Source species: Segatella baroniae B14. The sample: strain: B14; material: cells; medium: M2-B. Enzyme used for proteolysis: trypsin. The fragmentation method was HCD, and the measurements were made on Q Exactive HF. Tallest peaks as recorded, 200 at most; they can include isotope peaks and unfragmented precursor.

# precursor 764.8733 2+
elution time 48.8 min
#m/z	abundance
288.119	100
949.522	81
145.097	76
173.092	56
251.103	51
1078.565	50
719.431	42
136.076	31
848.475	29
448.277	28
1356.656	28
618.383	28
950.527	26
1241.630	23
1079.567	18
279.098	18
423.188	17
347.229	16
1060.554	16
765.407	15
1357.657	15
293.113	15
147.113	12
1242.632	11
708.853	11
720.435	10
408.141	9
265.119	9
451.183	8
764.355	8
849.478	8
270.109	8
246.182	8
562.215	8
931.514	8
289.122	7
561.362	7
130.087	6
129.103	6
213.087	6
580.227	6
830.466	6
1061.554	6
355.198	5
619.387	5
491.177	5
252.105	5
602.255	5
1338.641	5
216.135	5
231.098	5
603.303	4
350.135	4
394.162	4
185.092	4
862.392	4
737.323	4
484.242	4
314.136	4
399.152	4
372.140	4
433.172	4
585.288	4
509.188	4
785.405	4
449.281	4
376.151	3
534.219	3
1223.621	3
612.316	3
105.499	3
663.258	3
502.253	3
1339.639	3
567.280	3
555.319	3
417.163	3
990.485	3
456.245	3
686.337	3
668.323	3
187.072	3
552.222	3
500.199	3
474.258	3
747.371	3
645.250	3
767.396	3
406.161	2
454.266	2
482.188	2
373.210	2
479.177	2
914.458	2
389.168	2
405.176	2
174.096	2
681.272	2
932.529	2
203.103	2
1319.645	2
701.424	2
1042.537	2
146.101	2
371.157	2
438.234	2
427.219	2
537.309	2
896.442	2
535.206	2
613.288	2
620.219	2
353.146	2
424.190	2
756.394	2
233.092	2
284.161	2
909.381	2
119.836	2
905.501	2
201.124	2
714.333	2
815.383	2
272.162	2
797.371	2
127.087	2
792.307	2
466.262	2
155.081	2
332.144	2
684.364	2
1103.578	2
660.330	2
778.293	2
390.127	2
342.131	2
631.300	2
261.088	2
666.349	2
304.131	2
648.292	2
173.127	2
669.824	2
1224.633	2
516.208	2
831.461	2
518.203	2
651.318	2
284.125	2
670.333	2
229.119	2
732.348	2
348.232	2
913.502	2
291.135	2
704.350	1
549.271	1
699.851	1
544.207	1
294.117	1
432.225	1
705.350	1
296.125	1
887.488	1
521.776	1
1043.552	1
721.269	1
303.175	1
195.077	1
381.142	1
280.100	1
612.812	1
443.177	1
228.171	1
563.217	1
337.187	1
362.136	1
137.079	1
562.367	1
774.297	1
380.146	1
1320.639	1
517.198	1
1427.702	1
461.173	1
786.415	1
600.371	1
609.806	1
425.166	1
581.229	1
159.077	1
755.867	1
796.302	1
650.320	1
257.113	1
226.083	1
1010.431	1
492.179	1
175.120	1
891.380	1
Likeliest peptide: TADYETETGLTTVK, probability 99%
Calculated mass: 1527.7304 Da
Precursor error: +1.1 ppm
Intensity explained: 79%
Backbone bonds with an ion: 13 of 13
From protein: Putative lipoprotein (PBR_0668, D8DZR1)
Species: Segatella baroniae
Peptide ends: one end was not made by the enzyme
Residues the ladder does not order: none
Ion assignments: 129.103: y1-18; 130.087: y1-17; 136.076: imm. Y; 137.079: imm. Y M+1; 145.097: a2; 146.101: a2 M+1; 147.113: y1; 155.081: b2-18; 159.077: int TG; 173.092: b2; 173.127: int TV-28; 174.096: b2 M+1; 185.092: int TT-18; 187.072: int AD; 201.124: int TV; 203.103: int TT; 213.087: int ET-18; 228.171: y2-18; 231.098: int ET; 246.182: y2; 251.103: int DY-28; 252.105: int DY-28 M+1; 265.119: int YE-28; 270.109: b3-18; 272.162: int TGL; 279.098: int DY; 280.100: int DY M+1; 288.119: b3; 289.122: b3 M+1; 293.113: int YE; 294.117: int YE M+1; 314.136: int TET-18; 332.144: int TET; 347.229: y3; 348.232: y3 M+1; 350.135: int ADY; 373.210: int TGLT; 376.151: int YET-18; 389.168: int TETG; 390.127: int DYE-18; 394.162: int YET; 408.141: int DYE; 423.188: a4; 424.190: a4 M+1; 433.172: b4-18; 448.277: y4; 449.281: y4 M+1; 451.183: b4; 466.262: y9-18(2+); 479.177: int ADYE; 509.188: int DYET; 561.362: y5; 562.215: b5-18; 562.367: y5 M+1; 563.217: b5-18 M+1; 580.227: b5; 581.229: b5 M+1; 600.371: y6-18; 612.316: y11-18(2+); 612.812: y11-18(2+) M+1; 618.383: y6; 619.387: y6 M+1; 663.258: b6-18; 669.824: y12-18(2+); 681.272: b6; 701.424: y7-18; 719.431: y7; 720.435: y7 M+1; 755.867: precursor-18(2+); 792.307: b7-18; 830.466: y8-18; 848.475: y8; 849.478: y8 M+1; 931.514: y9-18; 949.522: y9; 950.527: y9 M+1; 1060.554: y10-18; 1061.554: y10-18 M+1; 1078.565: y10; 1079.567: y10 M+1; 1223.621: y11-18; 1224.633: y11-18 M+1; 1241.630: y11; 1242.632: y11 M+1; 1338.641: y12-18; 1339.639: y12-18 M+1; 1356.656: y12; 1357.657: y12 M+1; 1427.702: y13